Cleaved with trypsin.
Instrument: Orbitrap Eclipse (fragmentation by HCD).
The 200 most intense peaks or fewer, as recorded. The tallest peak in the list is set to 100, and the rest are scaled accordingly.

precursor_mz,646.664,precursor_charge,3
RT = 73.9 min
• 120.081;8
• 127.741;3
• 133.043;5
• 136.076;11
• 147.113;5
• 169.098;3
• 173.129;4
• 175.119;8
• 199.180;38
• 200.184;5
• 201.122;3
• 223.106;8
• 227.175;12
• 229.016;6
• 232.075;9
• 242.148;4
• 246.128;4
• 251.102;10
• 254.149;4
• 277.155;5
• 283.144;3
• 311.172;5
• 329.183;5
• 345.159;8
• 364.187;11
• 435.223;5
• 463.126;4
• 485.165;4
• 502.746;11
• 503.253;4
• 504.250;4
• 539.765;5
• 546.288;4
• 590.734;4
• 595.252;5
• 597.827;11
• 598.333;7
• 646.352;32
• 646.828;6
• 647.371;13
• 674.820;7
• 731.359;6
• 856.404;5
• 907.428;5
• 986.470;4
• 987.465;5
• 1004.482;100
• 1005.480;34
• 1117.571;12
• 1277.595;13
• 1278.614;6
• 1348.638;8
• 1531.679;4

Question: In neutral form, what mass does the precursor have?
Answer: 1936.970 Da; that is (m/z − 1.00728) times 3.

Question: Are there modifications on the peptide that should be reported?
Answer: Yes. What should be reported: carbamidomethylation on C7 and carbamidomethylation on C14.

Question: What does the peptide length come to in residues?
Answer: Peptide length = 16 residues.

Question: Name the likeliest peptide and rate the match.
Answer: LISYLAC(+57.02)IPSEEVC(+57.02)KR (prob. 0.99)

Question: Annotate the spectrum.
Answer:
* 133.043 = imm. C(cam)
* 136.076 = imm. Y
* 173.129 = int(IS-CO)
* 175.119 = y1
* 199.180 = a2
* 200.184 = a2 isotope
* 201.122 = int(IS)
* 223.106 = int(SY-CO)
* 227.175 = b2
* 232.075 = int(AC(+57.02))
* 251.102 = int(SY)
* 277.155 = int(YL)
* 345.159 = int(LAC(+57.02))
* 364.187 = int(ISY)
* 435.223 = int(SYLA)
* 502.746 = y8++
* 503.253 = y8++ isotope
* 674.820 = y11++
* 731.359 = y12++
* 856.404 = y14++
* 907.428 = y7
* 986.470 = y8-H2O
* 1004.482 = y8
* 1005.480 = y8 isotope
* 1117.571 = y9
* 1277.595 = y10
* 1348.638 = y11

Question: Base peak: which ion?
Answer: The annotation at m/z 1004.482 is y8, which stands for the last 8 residues (PSEEVCKR), charge 1+.